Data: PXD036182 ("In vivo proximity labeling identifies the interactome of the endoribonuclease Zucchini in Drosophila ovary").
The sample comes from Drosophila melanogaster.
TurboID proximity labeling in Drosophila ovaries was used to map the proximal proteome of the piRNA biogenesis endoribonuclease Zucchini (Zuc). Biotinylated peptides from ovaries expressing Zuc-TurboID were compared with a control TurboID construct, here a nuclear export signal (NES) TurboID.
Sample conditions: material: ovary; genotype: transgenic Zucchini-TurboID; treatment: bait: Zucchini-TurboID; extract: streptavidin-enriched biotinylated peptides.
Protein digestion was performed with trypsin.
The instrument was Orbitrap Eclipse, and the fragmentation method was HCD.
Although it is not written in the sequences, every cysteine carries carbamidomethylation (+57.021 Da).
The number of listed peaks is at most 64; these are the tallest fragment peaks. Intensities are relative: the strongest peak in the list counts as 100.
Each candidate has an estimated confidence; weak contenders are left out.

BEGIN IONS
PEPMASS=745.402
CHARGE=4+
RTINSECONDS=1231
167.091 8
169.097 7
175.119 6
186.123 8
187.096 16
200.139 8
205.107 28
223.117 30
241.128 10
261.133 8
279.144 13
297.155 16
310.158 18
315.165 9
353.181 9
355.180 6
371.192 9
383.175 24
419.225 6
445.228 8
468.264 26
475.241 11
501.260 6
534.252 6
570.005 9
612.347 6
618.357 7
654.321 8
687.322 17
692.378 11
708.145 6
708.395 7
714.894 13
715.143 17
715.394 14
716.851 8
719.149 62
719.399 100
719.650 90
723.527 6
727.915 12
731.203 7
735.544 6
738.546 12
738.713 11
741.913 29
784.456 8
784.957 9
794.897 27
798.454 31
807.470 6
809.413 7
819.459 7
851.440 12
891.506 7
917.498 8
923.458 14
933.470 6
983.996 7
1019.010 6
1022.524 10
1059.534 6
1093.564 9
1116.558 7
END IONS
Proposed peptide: LTKLTEKQATYLGVSQTGPFKPDHYR 0.90
Calculated monoisotopic mass: 2977.5662 Da; Matched intensity: 11%; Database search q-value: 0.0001; Source protein: Adenosylhomocysteinase (Ahcy, Q27580); Taxon: Drosophila melanogaster; Order not shown by the fragments: L1-Q8, A9-Y11, G13-V14, S15-T17, P19-K21, P22-D23, H24-Y25
Labelled peaks: y14^2+ = 794.897, y5 = 687.322, y15^2+ = 851.440, y3 = 475.241, y12^2+ = 716.851, y9 = 1116.558, y1 = 175.119, y8 = 1059.534, y18^2+ = 1019.010